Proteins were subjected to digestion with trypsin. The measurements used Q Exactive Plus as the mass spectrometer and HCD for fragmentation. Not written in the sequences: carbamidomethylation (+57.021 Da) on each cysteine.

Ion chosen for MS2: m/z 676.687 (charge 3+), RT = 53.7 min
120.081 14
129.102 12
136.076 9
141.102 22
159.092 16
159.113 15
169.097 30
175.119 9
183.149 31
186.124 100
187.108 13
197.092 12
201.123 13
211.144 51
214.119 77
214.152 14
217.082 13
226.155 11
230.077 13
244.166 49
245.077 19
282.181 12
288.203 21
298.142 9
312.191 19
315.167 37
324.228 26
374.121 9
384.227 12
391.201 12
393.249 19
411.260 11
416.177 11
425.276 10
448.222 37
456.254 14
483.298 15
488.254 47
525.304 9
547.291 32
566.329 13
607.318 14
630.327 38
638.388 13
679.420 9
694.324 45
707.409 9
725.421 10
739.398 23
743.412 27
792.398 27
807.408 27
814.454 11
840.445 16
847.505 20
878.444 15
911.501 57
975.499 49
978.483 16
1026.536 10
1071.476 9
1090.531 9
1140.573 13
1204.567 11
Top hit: NVTPILSVNDPALM[+15.9949]VGM[+15.9949]PK (secure)
PTMs: oxidation on M14 and oxidation on M17 | Intensity explained: 78% | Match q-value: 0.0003 | Observed mass: 2027.039 Da | Order not shown by the fragments: N1-V2, P4-I5, P18-K19
Fragment ions: 186.124 a2 | 214.119 b2 | 911.501 y9-CH4SO | 211.144 int. PI | 975.499 y9 | 244.166 y2 | 488.254 y9(2+) | 694.324 y6 | 630.327 y6-CH4SO | 315.167 b3 | 448.222 y4 | 547.291 y5 | 183.149 int. PI-CO | 169.097 int. PA | 743.412 y7-CH4SO | 807.408 y7 | 324.228 int. PIL | 141.102 int. PA-CO | 312.191 int. TPI | 878.444 y8 | 159.113 int. SV-CO | 456.254 y9-CH4SO(2+) | 201.123 int. VT | 1140.573 y11-CH4SO | 187.108 int. SV | 638.388 b6 | 230.077 int. ND | 197.092 b2-NH3 | 391.201 y3 | 129.102 y1-H2O | 282.181 int. PAL | 384.227 y4-CH4SO | 814.454 y8-CH4SO | 1204.567 y11 | 226.155 y2-H2O | 416.177 int. SVND | 411.260 int. VTPI | 425.276 int. TPIL | 1026.536 y10-CH4SO | 725.421 b7 | 298.142 b3-NH3 | 707.409 b7-H2O | 1090.531 y10 | 525.304 b5